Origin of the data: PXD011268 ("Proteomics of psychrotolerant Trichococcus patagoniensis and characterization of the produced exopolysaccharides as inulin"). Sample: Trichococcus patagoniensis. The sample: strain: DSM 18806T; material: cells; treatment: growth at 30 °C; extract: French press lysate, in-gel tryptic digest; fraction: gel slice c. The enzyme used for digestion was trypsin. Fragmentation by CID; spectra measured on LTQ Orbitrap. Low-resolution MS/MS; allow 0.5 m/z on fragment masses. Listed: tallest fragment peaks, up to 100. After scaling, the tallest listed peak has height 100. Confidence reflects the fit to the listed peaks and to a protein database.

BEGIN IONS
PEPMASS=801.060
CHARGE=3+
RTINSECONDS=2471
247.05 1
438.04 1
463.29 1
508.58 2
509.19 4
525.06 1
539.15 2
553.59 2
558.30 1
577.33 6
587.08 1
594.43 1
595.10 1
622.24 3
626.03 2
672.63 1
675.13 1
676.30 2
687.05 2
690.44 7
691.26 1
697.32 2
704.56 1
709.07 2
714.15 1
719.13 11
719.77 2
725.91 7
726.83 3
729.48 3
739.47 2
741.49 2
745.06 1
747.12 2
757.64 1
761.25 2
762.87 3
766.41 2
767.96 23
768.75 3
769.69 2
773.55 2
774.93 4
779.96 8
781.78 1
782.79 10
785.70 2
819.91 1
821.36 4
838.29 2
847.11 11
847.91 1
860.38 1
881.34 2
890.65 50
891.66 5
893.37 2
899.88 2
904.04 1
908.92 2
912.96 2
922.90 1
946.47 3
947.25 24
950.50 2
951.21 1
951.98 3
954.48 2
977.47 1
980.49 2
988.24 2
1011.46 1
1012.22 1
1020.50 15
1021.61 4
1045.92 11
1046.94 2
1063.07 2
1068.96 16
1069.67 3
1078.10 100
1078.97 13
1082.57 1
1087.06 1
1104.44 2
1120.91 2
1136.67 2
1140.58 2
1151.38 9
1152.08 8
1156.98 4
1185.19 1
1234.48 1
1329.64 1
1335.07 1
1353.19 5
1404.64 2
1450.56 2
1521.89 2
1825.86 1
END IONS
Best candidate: VFDM(+15.99)LSEIAESDTRDVPGYLK - firm
PTMs: oxidation on M4 | Intensity explained: 62% | Bonds covered: 11 of 20 | Protein match: Citrate synthase (C8U37_101224, A0A2T5IRC6) | Position in protein: 226-246 | Order not fixed by the main ion series: E10-D15, P17-K21
Peaks accounted for: 577.33 y5, 676.30 y6, 690.44 y12++, 1450.56 y13, 725.91 y13++, 782.79 y14++, 847.11 y15++, 890.65 y16++, 1020.50 y18++, 1078.10 y19++, 767.96 y20+++, 509.19 b4, 622.24 b5, 838.29 b7, 1068.96 y19-H2O++, 719.13 y19+++ or b13-H2O++, 947.25 y8 or y17++, 1151.38 b10 or y20++